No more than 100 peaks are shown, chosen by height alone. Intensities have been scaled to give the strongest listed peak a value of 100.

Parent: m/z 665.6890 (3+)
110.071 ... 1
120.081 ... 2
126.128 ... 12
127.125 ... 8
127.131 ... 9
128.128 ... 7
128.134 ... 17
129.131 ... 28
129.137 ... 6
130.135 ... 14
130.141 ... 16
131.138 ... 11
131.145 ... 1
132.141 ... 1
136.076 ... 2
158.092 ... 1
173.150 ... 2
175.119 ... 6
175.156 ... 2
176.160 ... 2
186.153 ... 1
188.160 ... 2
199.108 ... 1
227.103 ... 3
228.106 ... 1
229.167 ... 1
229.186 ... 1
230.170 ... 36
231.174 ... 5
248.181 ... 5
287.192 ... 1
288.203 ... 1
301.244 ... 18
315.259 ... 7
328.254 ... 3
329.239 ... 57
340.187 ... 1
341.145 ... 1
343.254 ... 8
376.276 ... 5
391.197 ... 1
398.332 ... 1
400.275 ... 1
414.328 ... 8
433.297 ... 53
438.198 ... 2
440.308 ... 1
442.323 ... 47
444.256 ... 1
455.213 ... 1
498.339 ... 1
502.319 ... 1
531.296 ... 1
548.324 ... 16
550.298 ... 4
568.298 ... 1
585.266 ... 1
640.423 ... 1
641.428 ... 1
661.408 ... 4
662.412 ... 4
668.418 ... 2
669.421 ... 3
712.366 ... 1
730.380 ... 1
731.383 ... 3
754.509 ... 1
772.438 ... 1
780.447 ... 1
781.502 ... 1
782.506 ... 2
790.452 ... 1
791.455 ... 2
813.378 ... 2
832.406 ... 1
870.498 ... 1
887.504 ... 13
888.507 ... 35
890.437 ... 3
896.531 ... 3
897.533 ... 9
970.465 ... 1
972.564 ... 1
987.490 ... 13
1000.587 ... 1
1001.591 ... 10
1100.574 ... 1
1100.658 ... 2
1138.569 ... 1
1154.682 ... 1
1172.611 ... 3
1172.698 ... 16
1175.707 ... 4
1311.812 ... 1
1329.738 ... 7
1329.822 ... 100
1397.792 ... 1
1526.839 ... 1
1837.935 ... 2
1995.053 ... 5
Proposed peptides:
  [TMT6plex]-GIISAADRLEAAEMYR (prob. 55%)
Labelled peaks:
  175.119 y1+
  1138.569 y9+
  287.192 b1+
  400.275 b2+
  1397.792 b12+
  1526.839 b13+
  158.092 y1-NH3+
  1995.053 parent+
  136.076 imm(Y)
  230.170 cleaved tag
  126.128 reporter ion
  127.125 reporter ion
  127.131 reporter ion
  128.128 reporter ion
  128.134 reporter ion
  129.131 reporter ion
  129.137 reporter ion
  130.135 reporter ion
  130.141 reporter ion
  131.138 reporter ion
  131.145 reporter ion
  132.141 reporter ion iso1
  231.174 cleaved tag iso1

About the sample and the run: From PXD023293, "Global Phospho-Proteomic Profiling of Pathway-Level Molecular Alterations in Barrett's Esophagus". Sample species: Homo sapiens. Conditions of this sample: material: esophageal biopsy; multiplexed: Barrett's esophagus, paired adjacent normal and non-Barrett's control biopsies. Proteins were subjected to digestion with trypsin. Spectrometer: Q Exactive HF-X. Note that fragments of known charge are reported as if singly charged.